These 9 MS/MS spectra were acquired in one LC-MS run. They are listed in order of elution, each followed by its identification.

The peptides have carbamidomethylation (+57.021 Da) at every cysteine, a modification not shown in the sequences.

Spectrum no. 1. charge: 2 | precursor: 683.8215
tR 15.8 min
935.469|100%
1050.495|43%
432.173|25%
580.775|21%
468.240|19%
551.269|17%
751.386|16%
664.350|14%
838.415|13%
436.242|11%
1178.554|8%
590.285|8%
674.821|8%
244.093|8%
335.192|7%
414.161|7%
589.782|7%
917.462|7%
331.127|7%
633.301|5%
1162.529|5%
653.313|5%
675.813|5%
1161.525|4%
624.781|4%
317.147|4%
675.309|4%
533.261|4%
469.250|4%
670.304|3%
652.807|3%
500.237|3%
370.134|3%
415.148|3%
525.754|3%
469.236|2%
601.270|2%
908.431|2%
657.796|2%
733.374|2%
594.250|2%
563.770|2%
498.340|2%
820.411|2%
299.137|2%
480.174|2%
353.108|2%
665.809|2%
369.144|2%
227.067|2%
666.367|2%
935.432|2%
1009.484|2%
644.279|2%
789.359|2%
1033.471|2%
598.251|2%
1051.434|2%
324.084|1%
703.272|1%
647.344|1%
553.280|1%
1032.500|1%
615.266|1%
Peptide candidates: {"TSQDPSSLDTSTK": "confident"}
Fragment annotation: 935.469 (y9), 1050.495 (y10), 432.173 (b4), 580.775 (y11-H2O++), 468.240 (y9++), 551.269 (y5), 751.386 (y7), 664.350 (y6), 838.415 (y8), 436.242 (y4), 1178.554 (y11), 590.285 (y11++ isotope), 674.821 (precursor-H2O++), 244.093 (internal-QD), 335.192 (y3), 414.161 (b4-H2O), 589.782 (y11++), 917.462 (y9-H2O), 331.127 (internal-SQD), 633.301 (y12++), 1162.529 (y11-NH3 isotope), 675.813 (precursor-NH3++ isotope), 1161.525 (y11-NH3), 624.781 (y12-NH3++), 317.147 (b3), 675.309 (precursor-NH3++), 533.261 (y5-H2O), 500.237 (internal-PSSLD), 415.148 (b4-NH3), 525.754 (y10++), 733.374 (y7-H2O), 820.411 (y8-H2O), 299.137 (b3-H2O), 1033.471 (y10-NH3), 598.251 (b6-H2O), 1032.500 (y10-H2O)

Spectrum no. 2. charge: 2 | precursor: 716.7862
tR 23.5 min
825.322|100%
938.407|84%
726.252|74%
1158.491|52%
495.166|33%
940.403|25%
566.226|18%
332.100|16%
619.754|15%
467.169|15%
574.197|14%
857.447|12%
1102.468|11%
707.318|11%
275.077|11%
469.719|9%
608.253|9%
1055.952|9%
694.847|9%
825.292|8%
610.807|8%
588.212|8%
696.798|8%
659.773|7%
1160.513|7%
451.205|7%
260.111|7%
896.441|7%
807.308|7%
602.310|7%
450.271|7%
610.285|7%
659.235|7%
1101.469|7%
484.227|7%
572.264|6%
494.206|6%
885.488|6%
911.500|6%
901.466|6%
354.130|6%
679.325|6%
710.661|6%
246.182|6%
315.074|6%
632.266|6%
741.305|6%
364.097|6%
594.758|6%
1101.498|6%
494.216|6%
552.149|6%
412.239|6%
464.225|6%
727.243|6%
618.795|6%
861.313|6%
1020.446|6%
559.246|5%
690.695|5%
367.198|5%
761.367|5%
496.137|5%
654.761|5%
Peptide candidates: {"NCGYIVCDGCSK": "confident"}
Fragment annotation: 825.322 (y7), 938.407 (y8), 726.252 (y6), 1158.491 (y10), 495.166 (b4), 566.226 (y5), 332.100 (b3), 467.169 (a4), 707.318 (b6), 275.077 (b2), 608.253 (b5), 659.773 (y11++), 451.205 (y4), 807.308 (y7-H2O), 1101.469 (y9), 494.206 (internal-CGYI), 679.325 (a6), 315.074 (b3-NH3)

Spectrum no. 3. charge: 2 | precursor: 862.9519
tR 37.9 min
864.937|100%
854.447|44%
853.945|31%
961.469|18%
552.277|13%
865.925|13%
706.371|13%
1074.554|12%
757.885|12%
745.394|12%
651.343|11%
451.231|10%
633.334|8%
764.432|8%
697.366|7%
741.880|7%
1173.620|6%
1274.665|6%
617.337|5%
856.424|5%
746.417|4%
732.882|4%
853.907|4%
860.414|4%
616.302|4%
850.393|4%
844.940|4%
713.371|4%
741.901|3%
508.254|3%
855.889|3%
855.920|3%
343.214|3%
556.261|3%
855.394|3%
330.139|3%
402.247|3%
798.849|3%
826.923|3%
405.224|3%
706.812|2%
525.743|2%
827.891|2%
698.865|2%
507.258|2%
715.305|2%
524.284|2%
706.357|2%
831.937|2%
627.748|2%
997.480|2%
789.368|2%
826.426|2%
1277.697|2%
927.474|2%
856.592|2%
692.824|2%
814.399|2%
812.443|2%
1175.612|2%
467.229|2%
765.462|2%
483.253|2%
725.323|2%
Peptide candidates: {"ELAHTVLTDQTNINR": "confident"}
Fragment annotation: 854.447 (precursor-NH3++), 853.945 (precursor-H2O++), 961.469 (y8), 552.277 (b5), 706.371 (y12++), 1074.554 (y9), 745.394 (y6), 651.343 (b6), 451.231 (b4), 633.334 (b6-H2O), 764.432 (b7), 697.366 (y12-H2O++), 741.880 (y13++), 1173.620 (y10), 1274.665 (y11), 617.337 (y5), 746.417 (b7-H2O), 732.882 (y13-H2O++), 860.414 (y7), 402.247 (y3), 524.284 (a5)

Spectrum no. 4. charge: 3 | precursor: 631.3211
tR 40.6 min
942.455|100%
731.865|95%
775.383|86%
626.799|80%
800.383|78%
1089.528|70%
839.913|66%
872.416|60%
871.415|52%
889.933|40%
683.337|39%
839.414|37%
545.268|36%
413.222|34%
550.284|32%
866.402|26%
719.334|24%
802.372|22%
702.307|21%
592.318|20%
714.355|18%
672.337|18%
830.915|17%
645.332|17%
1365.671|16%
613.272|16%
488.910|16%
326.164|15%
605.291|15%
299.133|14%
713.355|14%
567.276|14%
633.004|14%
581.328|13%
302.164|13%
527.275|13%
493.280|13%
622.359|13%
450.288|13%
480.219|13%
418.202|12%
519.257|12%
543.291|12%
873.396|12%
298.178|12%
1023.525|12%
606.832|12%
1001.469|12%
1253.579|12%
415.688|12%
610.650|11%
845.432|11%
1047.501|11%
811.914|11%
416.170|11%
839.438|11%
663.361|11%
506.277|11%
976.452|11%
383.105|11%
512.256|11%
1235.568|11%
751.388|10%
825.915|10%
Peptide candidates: {"ITGASPLYFAASYHHTR": "confident"}
Fragment annotation: 942.455 (y8), 731.865 (y12++), 775.383 (y13++), 626.799 (y10++), 800.383 (y6), 1089.528 (y9), 839.913 (y15++ isotope), 871.415 (y7), 889.933 (y16++), 683.337 (y11++), 839.414 (y15++), 545.268 (y9++), 413.222 (y3), 550.284 (y4), 802.372 (y14-NH3++), 592.318 (internal-PLYFA), 1365.671 (y11), 713.355 (y5), 527.275 (b6), 622.359 (b7-H2O), 298.178 (internal-SPL), 1235.568 (y10-NH3)

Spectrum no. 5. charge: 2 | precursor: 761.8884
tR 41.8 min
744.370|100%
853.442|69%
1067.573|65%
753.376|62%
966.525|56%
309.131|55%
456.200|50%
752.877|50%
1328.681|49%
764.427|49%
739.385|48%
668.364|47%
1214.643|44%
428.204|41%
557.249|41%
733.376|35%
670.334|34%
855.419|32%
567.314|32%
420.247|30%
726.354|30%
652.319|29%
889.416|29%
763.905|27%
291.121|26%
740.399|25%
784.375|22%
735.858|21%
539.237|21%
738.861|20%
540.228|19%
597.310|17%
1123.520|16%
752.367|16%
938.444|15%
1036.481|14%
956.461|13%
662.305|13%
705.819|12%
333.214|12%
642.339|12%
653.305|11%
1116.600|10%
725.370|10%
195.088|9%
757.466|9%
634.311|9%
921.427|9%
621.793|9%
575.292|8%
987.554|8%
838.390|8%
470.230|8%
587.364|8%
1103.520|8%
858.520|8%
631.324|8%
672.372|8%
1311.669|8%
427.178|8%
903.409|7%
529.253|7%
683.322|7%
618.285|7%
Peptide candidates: {"GHNFTLNATFSSVK": "confident"}
Fragment annotation: 853.442 (y8), 1067.573 (y10), 753.376 (precursor-NH3++), 966.525 (y9), 309.131 (b3), 456.200 (b4), 752.877 (precursor-H2O++), 1328.681 (y12), 668.364 (y6), 1214.643 (y11), 428.204 (b8++), 557.249 (b5), 733.376 (y13++), 670.334 (b6), 855.419 (b8), 567.314 (y5), 420.247 (y4), 652.319 (b6-H2O), 291.121 (b3-H2O), 784.375 (b7), 539.237 (b5-H2O), 540.228 (b5-NH3), 938.444 (b9-H2O), 956.461 (b9), 333.214 (y3), 642.339 (a6), 653.305 (b6-NH3), 195.088 (b2), 838.390 (b8-NH3), 1103.520 (b10), 1311.669 (y12-NH3), 529.253 (a5)

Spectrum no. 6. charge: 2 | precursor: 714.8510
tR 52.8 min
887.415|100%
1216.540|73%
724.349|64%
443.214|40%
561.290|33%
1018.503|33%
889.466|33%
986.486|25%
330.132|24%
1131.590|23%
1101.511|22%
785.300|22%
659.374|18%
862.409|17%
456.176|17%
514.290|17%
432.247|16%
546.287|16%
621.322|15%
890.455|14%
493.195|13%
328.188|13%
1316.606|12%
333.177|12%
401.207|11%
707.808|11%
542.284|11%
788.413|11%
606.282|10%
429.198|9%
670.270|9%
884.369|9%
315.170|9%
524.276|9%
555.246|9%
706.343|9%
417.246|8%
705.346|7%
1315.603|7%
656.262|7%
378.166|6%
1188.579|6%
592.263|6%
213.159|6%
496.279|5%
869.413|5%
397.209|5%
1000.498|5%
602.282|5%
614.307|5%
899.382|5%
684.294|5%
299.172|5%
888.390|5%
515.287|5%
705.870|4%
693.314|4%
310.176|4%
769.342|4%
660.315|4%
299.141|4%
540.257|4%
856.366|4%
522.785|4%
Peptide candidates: {"LVDDVYYEVEGK": "confident"}
Fragment annotation: 887.415 (y7), 1216.540 (y10), 724.349 (y6), 443.214 (b4), 561.290 (y5), 986.486 (y8), 330.132 (internal-VDD), 1101.511 (y9), 456.176 (internal-YYE), 514.290 (a5), 432.247 (y4), 493.195 (internal-DDVY), 328.188 (b3), 333.177 (y3), 542.284 (b5), 429.198 (internal-VDDV), 315.170 (y3-H2O), 524.276 (b5-H2O), 555.246 (internal-VYYE), 706.343 (precursor-NH3++), 705.346 (b6), 1315.603 (y11), 378.166 (internal-DVY), 213.159 (b2), 869.413 (y7-H2O), 310.176 (b3-H2O)

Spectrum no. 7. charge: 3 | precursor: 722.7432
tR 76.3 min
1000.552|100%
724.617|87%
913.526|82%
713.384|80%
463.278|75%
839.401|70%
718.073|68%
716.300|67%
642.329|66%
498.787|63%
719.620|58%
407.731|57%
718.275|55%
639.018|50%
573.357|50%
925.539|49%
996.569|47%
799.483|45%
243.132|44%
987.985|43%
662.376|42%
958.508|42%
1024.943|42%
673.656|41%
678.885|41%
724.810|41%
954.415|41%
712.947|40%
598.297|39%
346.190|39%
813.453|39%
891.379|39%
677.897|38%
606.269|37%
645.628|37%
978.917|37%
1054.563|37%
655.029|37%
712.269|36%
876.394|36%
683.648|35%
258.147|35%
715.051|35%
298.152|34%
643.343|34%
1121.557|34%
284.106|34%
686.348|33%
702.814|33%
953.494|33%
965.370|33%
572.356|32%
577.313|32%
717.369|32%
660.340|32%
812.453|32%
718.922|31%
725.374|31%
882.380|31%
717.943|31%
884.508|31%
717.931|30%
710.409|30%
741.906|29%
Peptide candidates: {"SKPTDLAVIAVASNNLAVLNR": "fairly confident"}
Fragment annotation: 1000.552 (y9), 913.526 (y8), 713.384 (b7), 463.278 (b9++), 498.787 (b10++), 925.539 (b9), 996.569 (b10), 799.483 (y7), 677.897 (y13++), 1054.563 (y10-NH3), 258.147 (internal-VAS), 572.356 (y5), 577.313 (y11-NH3++), 812.453 (b8), 718.922 (y14-NH3++)

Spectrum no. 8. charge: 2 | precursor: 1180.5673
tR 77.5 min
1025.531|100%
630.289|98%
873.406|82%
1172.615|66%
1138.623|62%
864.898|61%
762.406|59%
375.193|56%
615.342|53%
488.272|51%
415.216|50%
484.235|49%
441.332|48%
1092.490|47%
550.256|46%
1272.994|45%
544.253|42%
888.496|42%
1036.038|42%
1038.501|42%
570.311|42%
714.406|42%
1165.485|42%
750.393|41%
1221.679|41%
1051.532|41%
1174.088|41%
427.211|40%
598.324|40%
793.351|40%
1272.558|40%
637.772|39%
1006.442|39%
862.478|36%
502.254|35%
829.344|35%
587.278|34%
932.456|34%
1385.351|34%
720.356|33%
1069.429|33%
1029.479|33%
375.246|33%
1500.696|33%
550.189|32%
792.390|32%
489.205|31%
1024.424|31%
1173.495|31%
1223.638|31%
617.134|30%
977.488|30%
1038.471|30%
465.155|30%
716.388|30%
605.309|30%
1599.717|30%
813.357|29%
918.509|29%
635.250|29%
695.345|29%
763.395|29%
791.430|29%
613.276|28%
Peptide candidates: {"SSDIVIFLGGIDQSVESEGHDR": "fairly confident"}
Fragment annotation: 873.406 (y16++), 864.898 (y16-NH3++), 762.406 (b7), 615.342 (b6), 484.235 (y4), 1036.038 (y19++), 427.211 (y3), 502.254 (b5), 829.344 (y7), 613.276 (y5)

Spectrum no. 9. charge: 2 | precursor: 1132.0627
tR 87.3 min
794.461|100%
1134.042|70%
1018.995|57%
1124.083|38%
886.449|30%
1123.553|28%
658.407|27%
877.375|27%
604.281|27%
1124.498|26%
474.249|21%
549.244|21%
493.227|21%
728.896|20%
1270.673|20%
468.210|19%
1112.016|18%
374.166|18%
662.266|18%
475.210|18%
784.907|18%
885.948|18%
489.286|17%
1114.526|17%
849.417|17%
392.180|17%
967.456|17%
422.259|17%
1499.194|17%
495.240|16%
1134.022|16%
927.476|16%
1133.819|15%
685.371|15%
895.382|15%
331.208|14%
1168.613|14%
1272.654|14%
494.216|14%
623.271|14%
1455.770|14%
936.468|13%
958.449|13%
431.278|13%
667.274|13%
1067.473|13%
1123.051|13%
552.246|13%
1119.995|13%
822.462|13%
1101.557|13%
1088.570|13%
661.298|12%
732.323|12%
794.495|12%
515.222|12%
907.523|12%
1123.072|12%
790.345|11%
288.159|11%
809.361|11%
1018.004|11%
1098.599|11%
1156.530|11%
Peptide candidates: {"EVYTWESVTCTIHNIVVGR": "fairly confident"}
Fragment annotation: 794.461 (y7), 886.449 (y15++ isotope), 1123.553 (precursor-NH3++), 877.375 (b7-H2O), 493.227 (b4), 374.166 (b3-H2O), 885.948 (y15++), 392.180 (b3), 895.382 (b7), 331.208 (y3), 1168.613 (y10), 1455.770 (y13), 936.468 (y16++), 958.449 (b16-NH3++), 1123.051 (precursor-H2O++), 661.298 (b5-H2O), 790.345 (b6-H2O), 1018.004 (y17++)

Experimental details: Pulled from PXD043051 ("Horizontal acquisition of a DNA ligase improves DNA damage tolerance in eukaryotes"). Sample origin: Adineta vaga. Recorded for this sample: material: whole animal soluble protein extract. The digest was prepared with trypsin. Acquisition was done on timsTOF Pro.